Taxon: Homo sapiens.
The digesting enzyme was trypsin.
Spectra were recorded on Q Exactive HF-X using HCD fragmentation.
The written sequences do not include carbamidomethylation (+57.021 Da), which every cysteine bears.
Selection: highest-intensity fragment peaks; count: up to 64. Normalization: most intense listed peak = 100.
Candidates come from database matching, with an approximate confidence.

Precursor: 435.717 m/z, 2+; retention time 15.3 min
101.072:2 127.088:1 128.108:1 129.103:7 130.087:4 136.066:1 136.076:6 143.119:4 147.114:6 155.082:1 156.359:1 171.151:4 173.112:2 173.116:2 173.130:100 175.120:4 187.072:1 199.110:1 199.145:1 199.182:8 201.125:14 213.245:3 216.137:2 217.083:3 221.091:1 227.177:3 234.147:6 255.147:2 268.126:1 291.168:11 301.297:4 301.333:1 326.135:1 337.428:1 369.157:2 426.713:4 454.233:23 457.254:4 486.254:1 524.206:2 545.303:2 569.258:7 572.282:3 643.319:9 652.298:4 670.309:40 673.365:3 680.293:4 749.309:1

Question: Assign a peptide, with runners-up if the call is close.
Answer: SLTDYGSK (confidence 99%)

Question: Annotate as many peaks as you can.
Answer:
| m/z | ion |
|---|---|
| 173.13 | a2 |
| 670.31 | y6 |
| 454.23 | y4 |
| 201.13 | b2 |
| 291.17 | y3 |
| 569.26 | y5 |
| 129.10 | y1-H2O |
| 234.15 | y2 |
| 136.08 | immonium Y |
| 147.11 | y1 |
| 130.09 | y1-NH3 |
| 652.30 | y6-H2O |
| 426.71 | prec-H2O^2+ |
| 217.08 | internal-TD |
| 216.14 | y2-H2O |
| 221.09 | internal-YG |

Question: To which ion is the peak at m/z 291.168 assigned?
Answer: The annotation at m/z 291.168 is y3, which stands for the last 3 residues (GSK), charge 1+.

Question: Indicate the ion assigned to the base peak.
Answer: m/z 173.130 is due to a2, that is, the first 2 residues (SL), charge 1+, minus CO.